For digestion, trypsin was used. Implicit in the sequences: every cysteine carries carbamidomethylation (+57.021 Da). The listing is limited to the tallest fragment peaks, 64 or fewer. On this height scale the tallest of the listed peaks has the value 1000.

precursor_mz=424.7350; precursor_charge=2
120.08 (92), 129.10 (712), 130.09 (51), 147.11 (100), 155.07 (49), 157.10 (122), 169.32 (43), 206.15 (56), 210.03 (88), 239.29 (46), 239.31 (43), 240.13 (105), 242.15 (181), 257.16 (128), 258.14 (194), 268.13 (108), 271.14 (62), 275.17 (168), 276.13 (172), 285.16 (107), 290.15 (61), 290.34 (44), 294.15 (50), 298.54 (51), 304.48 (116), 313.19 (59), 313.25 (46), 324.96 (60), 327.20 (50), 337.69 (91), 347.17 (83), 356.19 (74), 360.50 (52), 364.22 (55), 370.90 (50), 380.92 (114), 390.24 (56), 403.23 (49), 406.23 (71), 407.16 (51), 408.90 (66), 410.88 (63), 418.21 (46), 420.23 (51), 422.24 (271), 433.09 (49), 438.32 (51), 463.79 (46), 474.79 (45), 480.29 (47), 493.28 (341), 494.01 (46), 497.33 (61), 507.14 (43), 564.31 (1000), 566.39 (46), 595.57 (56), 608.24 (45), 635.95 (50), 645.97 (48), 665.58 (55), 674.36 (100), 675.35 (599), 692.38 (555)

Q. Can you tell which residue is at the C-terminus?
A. The residue is lysine (K).

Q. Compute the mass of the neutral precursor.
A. (m/z − 1.00728) × 2 = 847.455 Da.

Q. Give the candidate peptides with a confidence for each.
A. (carb)-IQAAFQK (90%)

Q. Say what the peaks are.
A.
564.31,y5
129.10,a1
675.35,y6-NH3
692.38,y6
493.28,y4
422.24,y3
258.14,y2-NH3
276.13,internal FQ
275.17,y2
257.16,a2
157.10,b1
268.13,b2-NH3
285.16,b2
147.11,y1
120.08,immonium F
347.17,internal AFQ
356.19,b3
271.14,internal QAA
290.15,internal AAF
130.09,y1-NH3
418.21,internal QAAF

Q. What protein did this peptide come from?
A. Vitamin B12-dependent ribonucleotide reductase (nrdA, A0A916KLQ9), residues 528 to 534 (not unique: other genes encoding it, 1).

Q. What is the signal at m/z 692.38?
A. The m/z 692.38 peak is y6, meaning the last 6 residues (QAAFQK), charge 1+.

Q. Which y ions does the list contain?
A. y1, y2, y3, y4, y5 and y6.

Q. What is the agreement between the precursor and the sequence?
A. The error is +0.3 ppm relative to the theoretical m/z of 424.7349.